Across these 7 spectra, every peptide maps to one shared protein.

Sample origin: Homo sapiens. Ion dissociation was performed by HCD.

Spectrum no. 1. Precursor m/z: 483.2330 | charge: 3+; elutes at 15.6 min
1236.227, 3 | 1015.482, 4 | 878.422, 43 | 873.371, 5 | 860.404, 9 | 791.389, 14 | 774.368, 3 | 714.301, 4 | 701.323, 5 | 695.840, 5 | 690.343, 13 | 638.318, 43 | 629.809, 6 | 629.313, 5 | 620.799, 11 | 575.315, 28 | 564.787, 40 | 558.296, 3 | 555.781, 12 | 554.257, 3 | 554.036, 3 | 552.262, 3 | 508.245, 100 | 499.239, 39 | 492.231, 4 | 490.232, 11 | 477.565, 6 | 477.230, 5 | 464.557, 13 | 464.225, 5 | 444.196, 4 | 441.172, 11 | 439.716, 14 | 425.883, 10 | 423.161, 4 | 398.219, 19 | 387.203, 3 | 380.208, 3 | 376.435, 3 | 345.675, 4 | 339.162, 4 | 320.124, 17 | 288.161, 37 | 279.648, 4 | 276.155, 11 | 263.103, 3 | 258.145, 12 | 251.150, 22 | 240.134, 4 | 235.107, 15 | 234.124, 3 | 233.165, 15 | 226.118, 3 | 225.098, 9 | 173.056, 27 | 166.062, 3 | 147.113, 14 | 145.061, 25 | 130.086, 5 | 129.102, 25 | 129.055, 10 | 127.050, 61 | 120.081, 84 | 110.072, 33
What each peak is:
- 110.07: immonium H
- 120.08: immonium F
- 129.10: y1-H2O
- 130.09: y1-NH3
- 145.06: a2
- 147.11: y1
- 173.06: b2
- 225.10: int(HS)
- 235.11: int(DF-CO)
- 251.15: int(LH)
- 258.15: y2-H2O
- 263.10: int(DF)
- 276.16: y2
- 279.65: y5-NH3++
- 288.16: y5++
- 320.12: b3
- 345.68: y6++
- 398.22: int(FLH)
- 425.88: y11+++
- 439.72: y8++
- 441.17: int(HSTN(+0.98))
- 464.23: y12+++
- 477.23: precursor-H2O+++
- 477.57: precursor-H2O+++ M+1
- 499.24: y9-H2O++
- 508.25: y9++
- 552.26: b5-H2O
- 555.78: y10-H2O++
- 564.79: y10++
- 575.32: y5
- 629.31: y11-H2O++
- 629.81: y11-NH3++
- 638.32: y11++
- 690.34: y6
- 695.84: y12++
- 774.37: y7-NH3
- 791.39: y7
- 860.40: y8-H2O
- 873.37: b8
- 878.42: y8
- 1015.48: y9
Call: GDFLHSTN(+0.98)GNKEK (high, 99%)

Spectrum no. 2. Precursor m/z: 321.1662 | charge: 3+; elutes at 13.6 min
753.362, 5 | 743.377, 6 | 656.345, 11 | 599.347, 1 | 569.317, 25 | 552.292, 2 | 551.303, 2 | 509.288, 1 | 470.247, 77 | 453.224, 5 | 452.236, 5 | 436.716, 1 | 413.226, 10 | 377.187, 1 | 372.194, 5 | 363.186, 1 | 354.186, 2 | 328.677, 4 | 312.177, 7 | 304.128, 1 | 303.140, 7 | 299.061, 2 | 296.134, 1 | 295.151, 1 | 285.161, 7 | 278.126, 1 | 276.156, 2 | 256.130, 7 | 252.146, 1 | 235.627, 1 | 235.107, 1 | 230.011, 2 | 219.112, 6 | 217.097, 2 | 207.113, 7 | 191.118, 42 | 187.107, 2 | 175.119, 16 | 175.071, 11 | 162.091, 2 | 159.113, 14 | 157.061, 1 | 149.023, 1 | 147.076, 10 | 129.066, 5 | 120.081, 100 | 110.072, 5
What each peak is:
- 110.07: immonium H
- 120.08: immonium F
- 147.08: int(SS-CO)
- 157.06: int(SS-H2O)
- 159.11: int(SV-CO)
- 175.07: int(SS)
- 175.12: y1
- 187.11: int(SV)
- 191.12: a2
- 207.11: y3++
- 217.10: int(FS-H2O)
- 219.11: b2
- 235.11: int(FS)
- 235.63: y4++
- 276.16: y5-H2O++
- 278.13: int(GTH-H2O)
- 285.16: y5++
- 295.15: y2-NH3
- 296.13: int(GTH)
- 312.18: y2
- 328.68: y6++
- 363.19: y7-H2O++
- 372.19: y7++
- 413.23: y3
- 452.24: y4-H2O
- 453.22: y4-NH3
- 470.25: y4
- 551.30: y5-H2O
- 552.29: y5-NH3
- 569.32: y5
- 656.35: y6
- 743.38: y7
Call: AFSSVGTHR (high, 99%)

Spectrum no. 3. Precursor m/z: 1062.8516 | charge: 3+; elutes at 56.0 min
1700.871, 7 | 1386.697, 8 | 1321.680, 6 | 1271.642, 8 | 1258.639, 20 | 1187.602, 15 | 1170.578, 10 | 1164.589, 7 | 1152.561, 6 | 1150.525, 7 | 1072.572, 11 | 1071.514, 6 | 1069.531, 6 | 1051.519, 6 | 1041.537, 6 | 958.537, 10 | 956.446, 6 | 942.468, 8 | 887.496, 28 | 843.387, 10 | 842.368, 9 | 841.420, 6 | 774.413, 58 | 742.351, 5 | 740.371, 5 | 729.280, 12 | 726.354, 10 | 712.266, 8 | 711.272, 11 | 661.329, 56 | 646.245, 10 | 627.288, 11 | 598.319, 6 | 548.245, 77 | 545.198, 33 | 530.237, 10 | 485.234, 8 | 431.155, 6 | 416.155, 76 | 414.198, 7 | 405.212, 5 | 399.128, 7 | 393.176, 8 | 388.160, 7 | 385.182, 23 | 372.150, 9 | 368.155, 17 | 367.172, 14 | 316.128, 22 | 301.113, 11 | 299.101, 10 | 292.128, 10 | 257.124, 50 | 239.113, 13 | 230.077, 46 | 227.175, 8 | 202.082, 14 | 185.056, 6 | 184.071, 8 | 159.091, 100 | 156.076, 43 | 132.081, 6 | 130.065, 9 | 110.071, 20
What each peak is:
- 110.07: immonium H
- 156.08: y1
- 159.09: immonium W
- 202.08: a2
- 227.18: int(II)
- 230.08: b2
- 239.11: y2-H2O
- 257.12: y2
- 292.13: int(YQ)
- 301.11: int(ADN)
- 316.13: int(WE)
- 367.17: y3-H2O
- 368.16: y3-NH3
- 372.15: int(ADNA)
- 385.18: y3
- 388.16: a3
- 393.18: int(YQT)
- 399.13: b3-NH3
- 405.21: int(IYQ)
- 414.20: int(LADN)
- 416.16: b3
- 431.16: int(DWE)
- 530.24: y4-H2O
- 545.20: b4
- 548.25: y4
- 646.25: b5
- 661.33: y5
- 729.28: b6-H2O
- 774.41: y6
- 842.37: b7-H2O
- 887.50: y7
- 956.45: b16-NH3++
- 958.54: y8
- 1072.57: y9
- 1150.53: b20++
- 1170.58: y10-NH3
- 1187.60: y10
- 1258.64: y11
- 1321.68: y23++
- 1700.87: y15
Call: NDWETTIENFHVVETLADNAIIIYQTH (high, 99%)

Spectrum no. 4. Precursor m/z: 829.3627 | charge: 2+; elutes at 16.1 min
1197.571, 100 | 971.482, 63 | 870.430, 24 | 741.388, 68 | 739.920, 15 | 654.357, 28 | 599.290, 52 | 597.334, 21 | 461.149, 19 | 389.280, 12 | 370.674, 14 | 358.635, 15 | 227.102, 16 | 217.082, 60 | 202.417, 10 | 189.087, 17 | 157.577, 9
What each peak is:
- 189.09: a2
- 217.08: b2
- 227.10: int(PE)
- 461.15: b4
- 597.33: y5
- 599.29: y11++
- 654.36: y6
- 741.39: y7
- 870.43: y8
- 971.48: y9
- 1197.57: y11
Call: SEEDPETESGPPVER (high, 99%)

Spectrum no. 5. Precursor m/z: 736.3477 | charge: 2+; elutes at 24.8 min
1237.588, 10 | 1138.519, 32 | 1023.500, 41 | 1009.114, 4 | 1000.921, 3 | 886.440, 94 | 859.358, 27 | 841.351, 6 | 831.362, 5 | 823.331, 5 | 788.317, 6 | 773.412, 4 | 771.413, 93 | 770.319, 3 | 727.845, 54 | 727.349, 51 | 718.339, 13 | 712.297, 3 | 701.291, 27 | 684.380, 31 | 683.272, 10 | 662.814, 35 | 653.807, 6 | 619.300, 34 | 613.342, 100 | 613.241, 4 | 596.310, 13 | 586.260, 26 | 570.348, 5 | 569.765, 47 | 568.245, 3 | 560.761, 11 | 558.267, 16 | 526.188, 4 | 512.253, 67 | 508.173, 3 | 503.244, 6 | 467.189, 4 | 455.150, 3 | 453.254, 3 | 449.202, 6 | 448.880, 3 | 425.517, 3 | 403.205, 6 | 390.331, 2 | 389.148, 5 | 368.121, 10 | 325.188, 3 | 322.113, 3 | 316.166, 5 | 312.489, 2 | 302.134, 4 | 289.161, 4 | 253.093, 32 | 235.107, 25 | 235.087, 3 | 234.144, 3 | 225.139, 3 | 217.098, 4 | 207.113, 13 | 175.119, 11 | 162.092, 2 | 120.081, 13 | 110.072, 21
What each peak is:
- 110.07: immonium H
- 120.08: immonium F
- 175.12: y1
- 207.11: a2
- 217.10: b2-H2O
- 235.11: b2
- 253.09: int(DH)
- 289.16: y2
- 302.13: int(SVD)
- 316.17: b3-H2O
- 325.19: int(PLN)
- 368.12: int(DHD)
- 403.21: y3
- 449.20: b4
- 455.15: int(DHDS)
- 467.19: int(VDHD)
- 503.24: y9-H2O++
- 512.25: y9++
- 558.27: a5
- 560.76: y10-H2O++
- 568.25: b5-H2O
- 569.77: y10++
- 586.26: b5
- 596.31: y5-NH3
- 613.34: y5
- 619.30: y11++
- 653.81: y12-H2O++
- 662.81: y12++
- 683.27: b6-H2O
- 684.38: y6
- 701.29: b6
- 727.35: precursor-H2O++
- 727.85: precursor-NH3++
- 770.32: b7-H2O
- 771.41: y7
- 788.32: b7
- 831.36: a8
- 841.35: b8-H2O
- 859.36: b8
- 886.44: y8
- 1023.50: y9
- 1138.52: y10
- 1237.59: y11
Call: FSVDHDSAPLNNR (high, 99%)

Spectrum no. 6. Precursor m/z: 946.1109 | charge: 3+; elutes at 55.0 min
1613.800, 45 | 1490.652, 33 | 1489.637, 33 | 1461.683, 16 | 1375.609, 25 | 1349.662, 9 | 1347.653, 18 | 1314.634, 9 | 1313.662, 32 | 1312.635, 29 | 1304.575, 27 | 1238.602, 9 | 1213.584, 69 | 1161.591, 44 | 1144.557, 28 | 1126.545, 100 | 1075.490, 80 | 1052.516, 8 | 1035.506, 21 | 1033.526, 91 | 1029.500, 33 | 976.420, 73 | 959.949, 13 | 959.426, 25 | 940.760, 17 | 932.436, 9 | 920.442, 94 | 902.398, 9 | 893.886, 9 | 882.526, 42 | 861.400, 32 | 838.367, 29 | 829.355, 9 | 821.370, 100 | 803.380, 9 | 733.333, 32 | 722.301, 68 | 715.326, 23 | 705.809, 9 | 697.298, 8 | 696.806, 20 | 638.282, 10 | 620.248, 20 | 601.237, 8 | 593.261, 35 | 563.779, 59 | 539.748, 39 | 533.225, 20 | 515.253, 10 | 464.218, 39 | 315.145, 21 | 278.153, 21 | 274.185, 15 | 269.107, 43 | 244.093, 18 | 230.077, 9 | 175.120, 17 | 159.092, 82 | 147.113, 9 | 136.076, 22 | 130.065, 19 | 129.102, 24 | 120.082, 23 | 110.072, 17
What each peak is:
- 110.07: immonium H
- 129.10: y1-H2O
- 136.08: immonium Y
- 147.11: y1
- 159.09: immonium W
- 230.08: int(GGD)
- 244.09: int(QD)
- 269.11: b2
- 278.15: y2
- 315.15: int(WQ)
- 464.22: y4
- 533.23: b4
- 593.26: y5
- 620.25: b5
- 715.33: b6-H2O
- 722.30: y6
- 733.33: b6
- 821.37: y7
- 829.36: b15-H2O++
- 838.37: b15++
- 861.40: b7
- 893.89: b16-NH3++
- 902.40: b16++
- 920.44: y8
- 976.42: b8
- 1033.53: y9
- 1075.49: b9
- 1144.56: y10-NH3
- 1161.59: y10
- 1304.58: b12
- 1347.65: y11
- 1375.61: b13
- 1461.68: y12
- 1489.64: b14
- 1490.65: b14 M+1
Call: HMTYSLQDVGGDANWQLVVEEGEMK (fairly high, 90%)

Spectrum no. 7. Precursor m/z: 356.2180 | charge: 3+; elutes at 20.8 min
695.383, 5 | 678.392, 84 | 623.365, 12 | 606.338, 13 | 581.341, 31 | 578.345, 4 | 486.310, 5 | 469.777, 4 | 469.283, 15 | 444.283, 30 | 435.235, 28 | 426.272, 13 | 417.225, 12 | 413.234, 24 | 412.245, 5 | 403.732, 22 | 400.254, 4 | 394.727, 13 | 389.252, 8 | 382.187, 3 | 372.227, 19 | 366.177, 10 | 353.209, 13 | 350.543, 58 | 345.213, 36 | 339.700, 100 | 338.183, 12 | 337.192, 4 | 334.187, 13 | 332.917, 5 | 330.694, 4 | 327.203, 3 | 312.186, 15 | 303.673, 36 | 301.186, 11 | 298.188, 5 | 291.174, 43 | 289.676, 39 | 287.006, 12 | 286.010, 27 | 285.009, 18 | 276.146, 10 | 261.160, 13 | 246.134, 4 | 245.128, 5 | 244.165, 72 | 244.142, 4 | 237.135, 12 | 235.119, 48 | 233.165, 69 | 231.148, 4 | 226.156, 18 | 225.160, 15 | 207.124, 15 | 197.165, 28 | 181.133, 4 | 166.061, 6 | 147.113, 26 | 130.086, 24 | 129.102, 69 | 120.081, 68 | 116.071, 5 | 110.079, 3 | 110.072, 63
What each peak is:
- 110.07: immonium H
- 120.08: immonium F
- 129.10: y1-H2O
- 130.09: y1-NH3
- 147.11: y1
- 207.12: int(PH-CO)
- 225.16: b2-NH3
- 226.16: y2-H2O
- 233.17: int(LF-CO)
- 235.12: int(PH)
- 237.14: int(HV)
- 244.17: y2
- 245.13: int(FP)
- 261.16: int(LF)
- 291.17: y5++
- 303.67: b5-NH3++
- 312.19: b5++
- 327.20: y3-H2O
- 330.69: y6-H2O++
- 334.19: int(PHV)
- 338.18: int(HVT)
- 339.70: y6++
- 345.21: y3
- 350.54: precursor-NH3+++
- 353.21: b6-NH3++
- 372.23: b3-NH3
- 382.19: int(FPH)
- 389.25: b3
- 403.73: b7-NH3++
- 412.25: b7++
- 413.23: y7++
- 426.27: y4-H2O
- 435.24: int(PHVT)
- 444.28: y4
- 469.28: b4-NH3
- 469.78: y8++
- 486.31: b4
- 581.34: y5
- 606.34: b5-NH3
- 623.37: b5
- 678.39: y6
Call: KLFPHVTPK (high, 99%)

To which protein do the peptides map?
Ceramide transfer protein (CERT1, Q9Y5P4).

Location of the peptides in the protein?
SEEDPETESGPPVER (12-26), GDFLHSTNGNKEK (214-226), KLFPHVTPK (226-234), AFSSVGTHR (358-366), HMTYSLQDVGGDANWQLVVEEGEMK (404-428), NDWETTIENFHVVETLADNAIIIYQTH (469-495), FSVDHDSAPLNNR (531-543).

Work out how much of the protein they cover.
Coverage 18% (110/624 residues).